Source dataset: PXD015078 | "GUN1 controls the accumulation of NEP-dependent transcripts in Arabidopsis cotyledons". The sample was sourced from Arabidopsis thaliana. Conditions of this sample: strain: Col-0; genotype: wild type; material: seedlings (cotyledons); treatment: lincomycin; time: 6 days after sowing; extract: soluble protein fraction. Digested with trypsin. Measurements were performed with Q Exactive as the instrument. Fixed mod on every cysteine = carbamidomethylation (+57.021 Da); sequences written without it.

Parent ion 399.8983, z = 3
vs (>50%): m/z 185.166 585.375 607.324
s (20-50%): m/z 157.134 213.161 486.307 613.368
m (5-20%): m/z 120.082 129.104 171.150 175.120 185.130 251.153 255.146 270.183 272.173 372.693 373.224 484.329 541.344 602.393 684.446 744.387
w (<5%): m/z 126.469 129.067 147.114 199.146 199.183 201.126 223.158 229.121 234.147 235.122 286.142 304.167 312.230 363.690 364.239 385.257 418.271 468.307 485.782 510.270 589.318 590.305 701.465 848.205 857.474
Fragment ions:
- y1, 175.120
- y4, 510.270
- y5, 607.324
- y5++, 304.167
- y6, 744.387
- y6++, 372.693
- y7, 857.474
- y8++, 485.782
- b2, 129.067
- y5-H2O, 589.318
- y5-NH3, 590.305
- y6-H2O++, 363.690
- GVL internal, 270.183
- PTS internal, 286.142
- LLH internal, 364.239
- Imm-F, 120.082
Sequences that fit:
* AGVLLHPTSFR	99%
PTMs: none
Calculated mass: 1196.6666 Da
Precursor error: +5.4 ppm
Share of listed intensity explained: 23%
Bonds covered: 7 of 10
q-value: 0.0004